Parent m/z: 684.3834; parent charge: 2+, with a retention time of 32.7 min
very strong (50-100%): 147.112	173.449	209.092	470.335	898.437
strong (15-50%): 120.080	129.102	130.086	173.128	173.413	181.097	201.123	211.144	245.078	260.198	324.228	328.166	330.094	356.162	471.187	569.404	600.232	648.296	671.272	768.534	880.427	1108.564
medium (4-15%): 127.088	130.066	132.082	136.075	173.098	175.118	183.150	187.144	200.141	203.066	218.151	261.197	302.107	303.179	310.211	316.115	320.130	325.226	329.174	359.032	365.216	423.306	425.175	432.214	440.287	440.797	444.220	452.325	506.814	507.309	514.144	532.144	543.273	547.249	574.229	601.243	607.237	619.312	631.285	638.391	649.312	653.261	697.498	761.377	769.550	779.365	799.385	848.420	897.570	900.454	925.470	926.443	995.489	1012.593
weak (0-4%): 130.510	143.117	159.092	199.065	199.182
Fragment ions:
129.10 → y1-H2O
130.09 → y1-NH3
136.08 → Imm-Y
147.11 → y1
260.20 → y2
320.13 → b3-H2O
324.23 → internal-PII
452.33 → y4-H2O
470.34 → y4
507.31 → y9-NH3²⁺
547.25 → b5-H2O
880.43 → b8-H2O
898.44 → b8
995.49 → b9
1108.56 → b10
Putative peptide: SSYINIGYPIIK
ID confidence: 0.80
Next best: other [0.20]

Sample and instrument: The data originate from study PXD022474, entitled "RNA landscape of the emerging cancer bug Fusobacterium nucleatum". The sample was sourced from Fusobacterium nucleatum subsp. nucleatum ATCC 23726. Sample details: strain: ATCC 23726. Proteolysis: trypsin. Spectra were recorded on Orbitrap Fusion using HCD fragmentation.